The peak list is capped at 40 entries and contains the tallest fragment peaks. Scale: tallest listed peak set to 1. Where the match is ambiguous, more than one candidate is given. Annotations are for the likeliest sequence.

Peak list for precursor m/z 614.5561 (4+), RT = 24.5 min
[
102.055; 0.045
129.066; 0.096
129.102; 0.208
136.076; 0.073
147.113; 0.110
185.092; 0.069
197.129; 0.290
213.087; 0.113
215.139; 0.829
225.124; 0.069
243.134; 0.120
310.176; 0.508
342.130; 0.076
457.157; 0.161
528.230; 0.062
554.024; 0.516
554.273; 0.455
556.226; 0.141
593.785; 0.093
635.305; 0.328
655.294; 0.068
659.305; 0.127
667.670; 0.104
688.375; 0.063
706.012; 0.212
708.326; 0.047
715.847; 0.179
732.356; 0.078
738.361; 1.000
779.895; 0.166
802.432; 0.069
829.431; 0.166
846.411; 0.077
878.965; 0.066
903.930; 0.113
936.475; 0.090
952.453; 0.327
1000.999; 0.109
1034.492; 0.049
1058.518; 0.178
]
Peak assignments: y1 147.11; y2 310.18; y6 708.33; y10++ 593.79; y11++ 659.31; y12++ 715.85; y13++ 779.90; y14++ 829.43; y15++ 878.97; y16++ 936.48; y17++ 1001.00; y17+++ 667.67; y18++ 1058.52; y18+++ 706.01; y19+++ 738.36; y19++++ 554.02; b2 243.13; y1-H2O 129.10; b2-H2O 225.12; a1 102.06; a2 215.14; int PD-CO 185.09; int PD 213.09; int PDE 342.13; int PDED 457.16; int PDEDV 556.23; int PDEDVV 655.29; imm(Y) 136.08; y19++++ M+1 554.27
Assignment: EIPDEDVVKIMGHRQPGEDYK
ID confidence: very high, 99%
Other possibilities: n/a
Elemental formula: C106H167N29O36S | Theoretical neutral mass: 2454.1849 Da | Error: +4.2 ppm | Matched intensity: 80% | Cleavages seen: 13 of 20 | Neutral mass: 2454.195 Da | Residues the ladder does not order: E1-I2, G12-Q15, P16-D19

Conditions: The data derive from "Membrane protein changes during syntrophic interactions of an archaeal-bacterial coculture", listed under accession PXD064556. The study's record names Nitratidesulfovibrio vulgaris str. Hildenborough and Methanococcus maripaludis S2. Conditions of this sample: treatment: monoculture; material: whole cells; medium: CCMA medium, anaerobic, 37 °C; time: stationary phase. Enzymatic digestion was performed using trypsin. Setup: Orbitrap Exploris 480, HCD.